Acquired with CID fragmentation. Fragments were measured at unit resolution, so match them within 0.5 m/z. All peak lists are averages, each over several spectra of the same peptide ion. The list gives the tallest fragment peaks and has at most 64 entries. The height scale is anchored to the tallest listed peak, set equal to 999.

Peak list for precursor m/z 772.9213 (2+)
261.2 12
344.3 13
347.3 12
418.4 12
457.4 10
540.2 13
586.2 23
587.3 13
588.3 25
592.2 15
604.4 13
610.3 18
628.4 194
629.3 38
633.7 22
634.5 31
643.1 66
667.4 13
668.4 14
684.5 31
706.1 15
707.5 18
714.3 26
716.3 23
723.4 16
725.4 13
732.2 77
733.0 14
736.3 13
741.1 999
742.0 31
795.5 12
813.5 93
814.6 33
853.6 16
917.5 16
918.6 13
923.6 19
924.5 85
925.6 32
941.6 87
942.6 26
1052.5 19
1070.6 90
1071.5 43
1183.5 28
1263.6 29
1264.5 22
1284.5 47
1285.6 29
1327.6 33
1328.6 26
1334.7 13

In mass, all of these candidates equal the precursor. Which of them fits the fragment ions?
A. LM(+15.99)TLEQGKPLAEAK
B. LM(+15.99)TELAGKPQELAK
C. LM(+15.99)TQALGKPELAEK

Pick A, LM(+15.99)TLEQGKPLAEAK. Matched fragment ions of the b and y series: 16 for A, 12 for B and 8 for C.

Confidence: confident, 99%
Marked peaks: y6 628.4, y8 813.5, y9 941.6, y10 1070.6, y11 1183.5, y12 1284.5, y12 2+ 643.1, y13 2+ 716.3, b6 732.2, b12 1327.6, y9-NH3 924.5, b5-H2O 586.2, b6-H2O 714.3, y6 isotope 629.3, y8 isotope 814.6, y9-NH3 isotope 925.6, y9 isotope 942.6, y10 isotope 1071.5, y12 isotope 1285.6, b12 isotope 1328.6